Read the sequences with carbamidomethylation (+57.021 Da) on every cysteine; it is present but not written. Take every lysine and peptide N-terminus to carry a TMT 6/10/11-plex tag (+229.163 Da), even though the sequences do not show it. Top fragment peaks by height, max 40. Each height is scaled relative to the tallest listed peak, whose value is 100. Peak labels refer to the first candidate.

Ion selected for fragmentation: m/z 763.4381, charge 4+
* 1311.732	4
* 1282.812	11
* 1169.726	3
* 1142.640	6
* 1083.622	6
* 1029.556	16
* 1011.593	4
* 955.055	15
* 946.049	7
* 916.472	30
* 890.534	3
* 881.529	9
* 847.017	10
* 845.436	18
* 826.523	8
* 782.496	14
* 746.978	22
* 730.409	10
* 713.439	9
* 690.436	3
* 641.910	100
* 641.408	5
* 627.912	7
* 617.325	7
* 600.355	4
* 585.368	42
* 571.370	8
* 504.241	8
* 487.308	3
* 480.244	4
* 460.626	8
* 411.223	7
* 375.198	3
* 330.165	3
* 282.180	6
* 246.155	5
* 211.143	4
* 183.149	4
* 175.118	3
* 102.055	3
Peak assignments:
102.06  immonium E
175.12  y1
183.15  internal IP-CO
211.14  internal IP
246.16  y2
282.18  internal PLA
330.17  internal SEL
375.20  y3
411.22  internal PLAE
487.31  b5^2+
504.24  y4
585.37  b7^2+
617.33  y5
641.91  b8^2+
690.44  b9^2+
730.41  y6
746.98  b10^2+
782.50  b11^2+
845.44  y7
847.02  b12^2+
881.53  b13-H2O^2+
890.53  b13^2+
916.47  y8
946.05  b14-H2O^2+
955.06  b14^2+
1011.59  b15^2+
1029.56  y9
1142.64  y10
1169.73  b7
1282.81  b8
Likeliest peptide: GLKESPVIPLAESELLADILEEAR (confidence 99%)
PTMs: only the fixed ones
Chemical formula: C131[13C]8H234N30[15N]2O43
Monoisotopic mass: 3049.7317 Da
Precursor error: -2.7 ppm
Intensity explained: 86%
Backbone bonds with an ion: 18 of 23
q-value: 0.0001
From protein: Trans-1,2-dihydrobenzene-1,2-diol dehydrogenase (BAX, A0ABI7Y8B6)
Location: 300-323
Residues the ladder does not order: G1-S5, P6-V7

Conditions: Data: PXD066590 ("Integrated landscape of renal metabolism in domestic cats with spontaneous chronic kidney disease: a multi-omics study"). Sampled organism(s): Felis catus. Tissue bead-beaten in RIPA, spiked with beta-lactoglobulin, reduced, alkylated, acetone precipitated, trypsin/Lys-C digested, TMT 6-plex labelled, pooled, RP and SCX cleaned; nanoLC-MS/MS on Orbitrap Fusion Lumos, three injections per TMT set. Experimental condition: material: kidney medulla. Digestion of the proteins employed trypsin. Instrument for these spectra: Orbitrap Fusion Lumos.